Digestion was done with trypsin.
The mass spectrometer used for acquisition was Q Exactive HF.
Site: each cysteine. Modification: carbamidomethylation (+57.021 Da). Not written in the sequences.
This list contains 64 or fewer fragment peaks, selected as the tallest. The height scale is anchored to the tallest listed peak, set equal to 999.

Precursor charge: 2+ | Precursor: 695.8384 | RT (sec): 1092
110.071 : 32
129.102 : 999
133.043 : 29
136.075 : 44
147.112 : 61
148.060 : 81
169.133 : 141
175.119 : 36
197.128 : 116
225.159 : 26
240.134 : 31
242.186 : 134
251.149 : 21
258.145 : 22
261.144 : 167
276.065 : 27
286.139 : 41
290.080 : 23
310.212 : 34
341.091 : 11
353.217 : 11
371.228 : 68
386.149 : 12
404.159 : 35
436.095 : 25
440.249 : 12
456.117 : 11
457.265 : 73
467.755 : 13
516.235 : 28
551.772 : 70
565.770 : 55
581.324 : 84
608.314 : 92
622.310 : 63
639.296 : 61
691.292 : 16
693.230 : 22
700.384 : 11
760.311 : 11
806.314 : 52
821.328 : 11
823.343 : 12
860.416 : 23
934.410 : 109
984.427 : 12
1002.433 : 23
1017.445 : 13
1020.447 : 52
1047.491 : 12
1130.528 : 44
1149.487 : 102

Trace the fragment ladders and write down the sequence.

In neutral form, the 2+ precursor at m/z 695.8384 has a mass of 1389.662 Da.

y ions: C-terminus first, starting mass water plus a proton (19.018):
y1 148.060: +129.042 = E
y2 261.144: +113.084 = L/I
y4 457.265: +196.121 = a gap (could be P + V, in either order)
y6 700.384: +243.119 = a gap (could be D + K, or G + W, or R + S, in either order)
y7 860.416: +160.032 = C(+57.02)
y8 1020.447: +160.031 = C(+57.02)
y9 1149.487: +129.040 = E
How far from the last y ion to MH+? 241.18 = a gap (could be K + L/I, in either order)

Stepping through the b ions from the N-terminus, beginning from a proton (1.007):
b2 242.186: +241.179 = a gap (could be K + L/I, in either order)
b3 371.228: +129.042 = E
b5 691.292: +320.064 = maybe C(+57.02) + C(+57.02)
b6 806.314: +115.022 = D
b7 934.410: +128.096 = K
b9 1130.528: +196.118 = a gap (could be P + V, in either order)
Remaining mass between the last b ion and MH+ - H2O: 242.13 = a gap (could be E + L/I, or K + N, in either order)

Putting the steps together: [241.179]ECCDK[196.118]LE. This is not a full sequence. L = Leu or Ile.

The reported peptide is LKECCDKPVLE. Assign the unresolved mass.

The gap of 241.179 is LK, calculated 241.179.
The gap of 196.118 is PV, calculated 196.121.
Total: 1389.663 Da calculated, 1389.662 Da from the precursor.

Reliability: 99%
Identified fragments: 133.04 is imm. C(cam), 148.06 is y1+, 225.16 is b2-NH3+, 242.19 is b2+, 261.14 is y2+, 310.21 is int(PVL), 353.22 is b3-H2O+, 371.23 is b3+, 404.16 is int(CDK), 436.10 is int(CCD), 440.25 is int(DKPV), 457.27 is y4+, 516.24 is b8++, 565.77 is b9++, 622.31 is b10++, 639.30 is y10++, 691.29 is b5+, 700.38 is y6+, 806.31 is b6+, 860.42 is y7+, 934.41 is b7+, 1002.43 is y8-H2O+, 1020.45 is y8+, 1130.53 is b9+, 1149.49 is y9+